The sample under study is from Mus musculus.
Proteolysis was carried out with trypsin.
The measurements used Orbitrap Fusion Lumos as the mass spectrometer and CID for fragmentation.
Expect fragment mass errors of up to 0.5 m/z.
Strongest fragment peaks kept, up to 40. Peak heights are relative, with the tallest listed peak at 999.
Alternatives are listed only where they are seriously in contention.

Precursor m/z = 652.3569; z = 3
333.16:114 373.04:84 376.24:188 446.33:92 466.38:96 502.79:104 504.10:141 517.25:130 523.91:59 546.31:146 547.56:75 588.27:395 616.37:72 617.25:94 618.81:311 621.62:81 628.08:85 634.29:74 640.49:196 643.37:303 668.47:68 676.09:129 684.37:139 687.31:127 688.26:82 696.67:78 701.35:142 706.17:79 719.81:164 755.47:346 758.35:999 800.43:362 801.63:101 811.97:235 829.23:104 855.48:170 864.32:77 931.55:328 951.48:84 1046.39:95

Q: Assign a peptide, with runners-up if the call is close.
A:
  (+229.16)-VAFSNQQSYIAAISAR: very high

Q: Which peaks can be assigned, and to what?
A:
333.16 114 y3
373.04 84 n/a
376.24 188 n/a
446.33 92 y4
466.38 96 n/a
502.79 104 n/a
504.10 141 n/a
517.25 130 y5
523.91 59 n/a
546.31 146 b8++
547.56 75 n/a
588.27 395 y6
616.37 72 b4-H2O
617.25 94 n/a
618.81 311 b9-H2O++
621.62 81 n/a
628.08 85 b9++
634.29 74 b4
640.49 196 n/a
643.37 303 n/a
668.47 68 n/a
676.09 129 n/a
684.37 139 b10++ or y7-NH3
687.31 127 n/a
688.26 82 n/a
696.67 78 n/a
701.35 142 y7
706.17 79 n/a
719.81 164 b11++
755.47 346 b12++
758.35 999 n/a
800.43 362 n/a
801.63 101 n/a
811.97 235 b13++
829.23 104 n/a
855.48 170 b14++
864.32 77 y8
931.55 328 n/a
951.48 84 y9
1046.39 95 n/a

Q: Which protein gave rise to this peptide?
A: Cytoplasmic polyadenylation element-binding protein 2 (Cpeb2, Q812E0), residues 419 to 434 (shared; other genes: 2).

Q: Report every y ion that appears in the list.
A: y3, y4, y5, y6, y7, y8 and y9.